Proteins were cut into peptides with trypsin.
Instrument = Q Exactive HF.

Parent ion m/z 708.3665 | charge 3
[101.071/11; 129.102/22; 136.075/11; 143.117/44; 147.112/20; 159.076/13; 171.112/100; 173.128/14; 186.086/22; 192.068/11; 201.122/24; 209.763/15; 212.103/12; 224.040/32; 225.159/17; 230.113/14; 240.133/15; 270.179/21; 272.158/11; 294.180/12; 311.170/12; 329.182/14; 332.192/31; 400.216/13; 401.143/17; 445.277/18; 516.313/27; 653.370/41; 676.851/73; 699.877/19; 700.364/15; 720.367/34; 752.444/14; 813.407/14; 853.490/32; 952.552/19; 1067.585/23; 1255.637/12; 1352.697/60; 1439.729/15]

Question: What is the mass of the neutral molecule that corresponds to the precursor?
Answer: It comes to 2122.078 Da, via (m/z − 1.00728) × 3.

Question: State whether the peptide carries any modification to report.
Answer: Nope.

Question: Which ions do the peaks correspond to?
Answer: 147.112 = y1, 332.192 = y3, 445.277 = y4, 516.313 = y5, 653.370 = y6, 752.444 = y7, 853.490 = y8, 952.552 = y9, 1067.585 = y10, 1255.637 = y12, 1352.697 = y13, 676.851 = y13++, 1439.729 = y14, 720.367 = y14++, 171.112 = b2, 270.179 = b3, 129.102 = y1-H2O, 143.117 = a2, 159.076 = int(TG), 173.128 = int(VT-CO), 186.086 = int(GQ), 201.122 = int(VT), 212.103 = int(TGA-H2O), 230.113 = int(TGA), 272.158 = int(AVT), 329.182 = int(AVTG), 101.071 = imm. Q

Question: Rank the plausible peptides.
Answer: VAVTGAGQSPGMDVTVHAIGQK, very strong